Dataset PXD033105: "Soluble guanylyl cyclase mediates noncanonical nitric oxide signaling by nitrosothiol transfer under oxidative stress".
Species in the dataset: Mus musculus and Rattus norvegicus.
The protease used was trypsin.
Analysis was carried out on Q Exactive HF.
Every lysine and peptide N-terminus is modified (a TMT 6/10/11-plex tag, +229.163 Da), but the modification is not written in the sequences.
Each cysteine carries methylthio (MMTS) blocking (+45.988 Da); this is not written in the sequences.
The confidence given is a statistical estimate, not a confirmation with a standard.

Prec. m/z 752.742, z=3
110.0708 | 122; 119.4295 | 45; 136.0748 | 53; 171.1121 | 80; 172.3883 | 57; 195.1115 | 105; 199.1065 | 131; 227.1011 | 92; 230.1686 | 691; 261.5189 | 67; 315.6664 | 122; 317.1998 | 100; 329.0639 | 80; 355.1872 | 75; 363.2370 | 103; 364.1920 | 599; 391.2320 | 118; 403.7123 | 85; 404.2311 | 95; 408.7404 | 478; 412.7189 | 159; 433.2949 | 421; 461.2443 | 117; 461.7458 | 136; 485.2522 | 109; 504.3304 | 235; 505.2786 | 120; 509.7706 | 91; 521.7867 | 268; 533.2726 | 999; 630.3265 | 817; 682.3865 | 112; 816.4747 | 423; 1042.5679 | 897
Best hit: SSEPPPPPPVPEPTNAGK (0.90)
Mods: only the fixed ones | Cleavages seen: 8 of 17 | Protein match: General transcription factor II-I (Gtf2i, Q5U2Y1) | Protein positions: 307-324
Marked peaks: int PT-CO at 171.1121, int PP at 195.1115, int PT at 199.1065, int EP at 227.1011, tag ion at 230.1686, b(1) at 317.1998, int PPPV at 391.2320, b(2) at 404.2311, y(6)++ at 408.7404, y(2) at 433.2949, y(3) at 504.3304, a(3) at 505.2786, y(8)++ at 521.7867, b(3) at 533.2726, b(4) at 630.3265, y(6) at 816.4747, y(8) at 1042.5679